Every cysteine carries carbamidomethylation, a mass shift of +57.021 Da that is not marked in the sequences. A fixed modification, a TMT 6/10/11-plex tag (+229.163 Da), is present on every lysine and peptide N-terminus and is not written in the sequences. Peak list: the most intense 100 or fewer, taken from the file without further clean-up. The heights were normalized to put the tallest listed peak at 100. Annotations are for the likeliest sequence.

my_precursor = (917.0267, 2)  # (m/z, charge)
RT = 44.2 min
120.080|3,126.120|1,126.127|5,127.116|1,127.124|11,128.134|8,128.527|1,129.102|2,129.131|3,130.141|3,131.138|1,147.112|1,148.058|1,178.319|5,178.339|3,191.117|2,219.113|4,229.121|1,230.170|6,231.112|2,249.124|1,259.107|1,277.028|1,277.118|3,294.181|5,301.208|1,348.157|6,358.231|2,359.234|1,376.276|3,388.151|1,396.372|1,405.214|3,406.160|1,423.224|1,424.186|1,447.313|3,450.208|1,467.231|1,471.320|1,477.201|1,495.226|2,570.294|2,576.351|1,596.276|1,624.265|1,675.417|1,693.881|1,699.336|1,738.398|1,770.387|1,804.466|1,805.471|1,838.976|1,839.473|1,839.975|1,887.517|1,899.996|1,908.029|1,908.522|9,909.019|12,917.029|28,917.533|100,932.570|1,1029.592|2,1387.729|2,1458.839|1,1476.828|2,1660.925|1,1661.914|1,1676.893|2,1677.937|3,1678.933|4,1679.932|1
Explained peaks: 376.276 y1 +K, 447.313 y2 +A, 576.351 y3 +E, 675.417 y4 +V, 804.466 y5 +E, 358.231 b1 +Q, 471.320 b2 +I, 1029.592 b7, 693.881 b10^2 +EVE, 908.029 precursor-H2O^2, 908.522 precursor-NH3^2, 917.029 precursor^2, 230.170 tag ion, 126.120 reporter ion, 126.127 reporter ion, 127.124 reporter ion, 128.134 reporter ion, 129.131 reporter ion, 130.141 reporter ion, 131.138 reporter ion, 359.234 b1 13C, 805.471 y5 13C, 909.019 precursor-NH3^2 13C
Proposed peptides:
  QISSLRDEVEAK (0.99)
Error: -1.1 ppm
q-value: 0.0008
Source protein: Kinesin-1 heavy chain (KIF5B, P33176)
Residues: 715-726
Species: Homo sapiens

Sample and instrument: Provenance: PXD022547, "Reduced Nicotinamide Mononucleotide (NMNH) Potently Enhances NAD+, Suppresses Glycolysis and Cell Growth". This sample is of Homo sapiens origin. Experimental condition: material: cultured cells. Protein cleavage by trypsin. Acquisition details: instrument Orbitrap Fusion Lumos, fragmentation HCD.